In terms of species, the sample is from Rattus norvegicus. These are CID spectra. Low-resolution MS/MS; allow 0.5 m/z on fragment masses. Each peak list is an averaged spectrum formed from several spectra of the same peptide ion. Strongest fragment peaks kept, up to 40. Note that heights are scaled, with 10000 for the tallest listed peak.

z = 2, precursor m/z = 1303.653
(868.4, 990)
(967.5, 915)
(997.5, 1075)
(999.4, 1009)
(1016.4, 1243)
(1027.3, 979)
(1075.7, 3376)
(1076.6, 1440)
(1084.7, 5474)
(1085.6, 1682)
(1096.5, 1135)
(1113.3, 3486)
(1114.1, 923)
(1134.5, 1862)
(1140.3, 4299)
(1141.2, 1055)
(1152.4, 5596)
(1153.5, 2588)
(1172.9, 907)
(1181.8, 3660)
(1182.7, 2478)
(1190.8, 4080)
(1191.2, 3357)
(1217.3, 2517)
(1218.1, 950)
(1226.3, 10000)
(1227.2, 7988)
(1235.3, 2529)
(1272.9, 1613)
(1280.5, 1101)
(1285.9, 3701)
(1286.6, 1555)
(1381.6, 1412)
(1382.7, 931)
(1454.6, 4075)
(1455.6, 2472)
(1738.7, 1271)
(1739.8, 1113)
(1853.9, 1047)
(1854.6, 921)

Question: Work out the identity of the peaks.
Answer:
1152.4  y11+
1280.5  y12+
1381.6  y13+
1738.7  y16+
1853.9  y17+
1084.7  y19++
1190.8  y21++
868.4  b7+
967.5  b8+
1096.5  b9+
1454.6  b12+
997.5  b17++
1140.3  b20++
1226.3  b22++
1134.5  y11-H2O+
1153.5  y11+ 13C
1382.7  y13+ 13C
1455.6  b12+ 13C
1739.8  y16+ 13C

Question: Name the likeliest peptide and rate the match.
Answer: LLPDWKDVEETKPELSLLGDGDH, probability 99%